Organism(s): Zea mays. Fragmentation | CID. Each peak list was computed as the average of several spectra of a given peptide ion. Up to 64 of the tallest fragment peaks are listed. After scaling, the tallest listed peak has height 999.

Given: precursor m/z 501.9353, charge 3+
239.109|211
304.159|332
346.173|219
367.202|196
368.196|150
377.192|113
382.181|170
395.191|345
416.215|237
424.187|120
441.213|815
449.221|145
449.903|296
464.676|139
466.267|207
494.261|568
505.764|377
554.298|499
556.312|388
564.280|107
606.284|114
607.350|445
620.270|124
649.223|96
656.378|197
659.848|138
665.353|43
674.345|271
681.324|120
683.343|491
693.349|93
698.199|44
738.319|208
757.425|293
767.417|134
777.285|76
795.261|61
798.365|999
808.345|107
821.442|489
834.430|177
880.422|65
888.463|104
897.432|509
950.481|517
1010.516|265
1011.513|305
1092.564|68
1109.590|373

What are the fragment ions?
304.159 -> y2; 441.213 -> y3; 554.298 -> y4; 683.343 -> y5; 798.365 -> y6; 897.432 -> y7; 449.221 -> y7^2; 1010.516 -> y8; 505.764 -> y8^2; 1109.590 -> y9; 416.215 -> y10^3; 674.345 -> y11^2; 449.903 -> y11^3; 494.261 -> b5; 607.350 -> b6; 821.442 -> b8; 950.481 -> b9; 424.187 -> y3-NH3; 1092.564 -> y9-NH3; 377.192 -> b4-H2O; 466.267 -> a5; 239.109 -> int(TH); 1011.513 -> y8 M+1

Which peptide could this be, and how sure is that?
  GVTHVIVDEIHER, confident, 99%